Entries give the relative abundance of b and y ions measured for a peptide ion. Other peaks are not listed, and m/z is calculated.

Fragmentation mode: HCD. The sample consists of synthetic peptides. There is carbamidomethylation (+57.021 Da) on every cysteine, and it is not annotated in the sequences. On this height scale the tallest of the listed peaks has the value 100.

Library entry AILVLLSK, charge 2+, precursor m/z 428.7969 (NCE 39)
147.113 (25) [y1] 185.128 (46) [b2] 234.145 (100) [y2] 298.213 (8) [b3] 347.229 (56) [y3]
460.313 (44) [y4] 559.381 (22) [y5] 672.465 (25) [y6]

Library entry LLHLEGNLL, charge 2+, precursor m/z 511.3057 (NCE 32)
132.102 (41) [y1] 227.175 (1) [b2] 245.186 (12) [y2] 364.234 (35) [b3] 389.216 (7) [b7++]
477.318 (15) [b4] 606.361 (20) [b5] 663.382 (14) [b6] 777.425 (100) [b7] 890.509 (26) [b8]

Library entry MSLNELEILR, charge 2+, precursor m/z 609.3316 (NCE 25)
175.119 (28) [y1] 219.080 (67) [b2] 288.203 (29) [y2] 332.164 (14) [b3] 401.287 (35) [y3]
443.753 (8) [y7++] 446.207 (16) [b4] 500.295 (40) [y8++] 530.330 (69) [y4] 543.811 (13) [y9++]
575.249 (18) [b5] 643.414 (84) [y5] 688.333 (5) [b6] 772.456 (51) [y6] 817.376 (3) [b7]
886.499 (100) [y7] 930.460 (2) [b8] 999.583 (45) [y8] 1043.544 (1) [b9] 1086.615 (44) [y9]

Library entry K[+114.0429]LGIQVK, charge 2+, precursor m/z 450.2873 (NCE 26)
147.113 (16) [y1] 246.181 (11) [y2] 327.700 (1) [b5++] 356.229 (21) [b2] 374.240 (9) [y3]
413.251 (4) [b3] 487.324 (5) [y4] 526.335 (5) [b4] 544.345 (100) [y5] 654.393 (9) [b5]
657.429 (26) [y6] 753.462 (11) [b6]

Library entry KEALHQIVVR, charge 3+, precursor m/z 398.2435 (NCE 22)
175.119 (18) [y1] 187.132 (2) [y3++] 243.674 (2) [y4++] 258.145 (3) [b2] 274.187 (16) [y2]
290.166 (38) [b5++] 307.703 (18) [y5++] 354.195 (64) [b6++] 373.256 (64) [y3] 376.232 (33) [y6++]
410.737 (19) [b7++] 432.774 (12) [y7++] 442.266 (11) [b4] 460.272 (7) [b8++] 468.293 (49) [y8++]
486.340 (74) [y4] 509.806 (2) [b9++] 532.814 (100) [y9++] 579.325 (31) [b5] 614.398 (38) [y5]
707.383 (3) [b6] 751.457 (4) [y6]

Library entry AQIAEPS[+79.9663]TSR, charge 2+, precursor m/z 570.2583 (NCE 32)
175.119 (12) [y1] 200.103 (100) [b2] 262.151 (3) [y2] 313.187 (18) [b3] 363.199 (4) [y3]
384.224 (5) [b4] 627.250 (15) [y5] 756.292 (3) [y6] 827.329 (25) [y7] 940.414 (22) [y8]

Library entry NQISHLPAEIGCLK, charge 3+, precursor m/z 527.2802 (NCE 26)
147.113 (7) [y1] 243.109 (37) [b2] 260.197 (4) [y2] 290.646 (5) [b5++] 295.670 (14) [y5++]
347.188 (6) [b6++] 356.193 (6) [b3] 395.710 (2) [y7++] 420.228 (2) [y3] 431.233 (4) [b8++]
444.236 (92) [y8++] 477.249 (61) [y4] 495.754 (7) [b9++] 500.778 (6) [y9++] 552.296 (5) [b10++]
569.308 (17) [y10++] 580.284 (17) [b5] 590.333 (45) [y5] 612.824 (43) [y11++] 669.366 (100) [y12++]
693.368 (24) [b6] 719.376 (30) [y6] 733.395 (6) [y13++] 790.413 (21) [y7] 861.458 (5) [b8]
887.466 (81) [y8] 990.500 (6) [b9] 1000.550 (10) [y9]

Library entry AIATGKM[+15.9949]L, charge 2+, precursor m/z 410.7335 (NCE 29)
132.102 (96) [y1] 185.128 (93) [b2] 256.166 (6) [b3] 279.137 (12) [y2] 345.186 (37) [b7++]
464.254 (34) [y4] 565.301 (47) [y5] 636.339 (100) [y6] 689.365 (20) [b7]

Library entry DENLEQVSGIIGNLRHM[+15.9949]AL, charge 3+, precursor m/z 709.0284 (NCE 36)
132.102 (22) [y1] 245.077 (100) [b2] 350.174 (7) [y3] 359.120 (92) [b3] 464.245 (7) [y8++]
472.204 (17) [b4] 487.233 (9) [y4] 520.787 (15) [y9++] 577.329 (5) [y10++] 601.246 (4) [b5]
605.840 (11) [y11++] 643.334 (17) [y5] 649.356 (26) [y12++] 698.890 (21) [y13++] 762.919 (13) [y14++]
827.441 (25) [y15++] 870.461 (9) [y7] 883.983 (7) [y16++] 927.483 (55) [y8] 941.004 (8) [y17++]
1040.567 (37) [y9] 1210.672 (8) [y11] 1297.704 (18) [y12]

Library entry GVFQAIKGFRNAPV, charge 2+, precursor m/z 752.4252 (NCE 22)
215.139 (39) [y2] 304.166 (14) [b3] 432.224 (11) [b4] 503.261 (27) [b5] 556.320 (19) [y5]
600.846 (14) [y11++] 616.345 (44) [b6] 645.359 (100) [b12++] 674.380 (45) [y12++] 703.389 (17) [y6]
760.410 (77) [y7] 888.505 (47) [y8] 948.530 (8) [b9] 1001.589 (25) [y9] 1072.626 (27) [y10]
1200.685 (10) [y11] 1289.711 (21) [b12]

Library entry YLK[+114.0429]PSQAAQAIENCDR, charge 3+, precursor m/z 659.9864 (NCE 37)
175.119 (62) [y1] 277.155 (18) [b2] 290.146 (6) [y2] 416.222 (4) [b6++] 450.177 (13) [y3]
451.740 (8) [b7++] 487.259 (4) [b8++] 519.293 (56) [b3] 564.219 (51) [y4] 693.262 (92) [y5]
806.346 (80) [y6] 831.436 (13) [b6] 877.383 (100) [y7] 902.473 (12) [b7] 973.510 (11) [b8]
1005.442 (48) [y8] 1076.479 (20) [y9] 1147.516 (11) [y10] 1459.659 (4) [y13]

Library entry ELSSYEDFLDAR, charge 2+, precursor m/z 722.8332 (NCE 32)
175.119 (14) [y1] 243.134 (30) [b2] 246.156 (100) [y2] 330.166 (5) [b3] 361.183 (28) [y3]
474.267 (17) [y4] 514.738 (3) [y8++] 621.336 (48) [y5] 736.362 (60) [y6] 865.405 (75) [y7]
1028.468 (42) [y8] 1115.500 (38) [y9] 1202.532 (74) [y10]

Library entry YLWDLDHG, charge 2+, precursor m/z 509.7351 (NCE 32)
213.098 (47) [y2] 277.155 (16) [b2] 328.125 (24) [y3] 441.209 (19) [y4] 556.236 (37) [y5]
742.315 (100) [y6] 855.400 (17) [y7]

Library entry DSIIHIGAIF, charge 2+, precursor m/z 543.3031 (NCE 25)
166.086 (100) [y1] 203.066 (6) [b2] 279.170 (15) [y2] 316.150 (4) [b3] 404.222 (9) [b8++]
429.234 (1) [b4] 442.274 (2) [y8++] 460.764 (3) [b9++] 520.313 (2) [y5] 566.293 (7) [b5]
657.372 (5) [y6] 679.377 (11) [b6] 736.399 (5) [b7] 770.456 (14) [y7] 807.436 (69) [b8]
883.540 (8) [y8] 920.520 (65) [b9]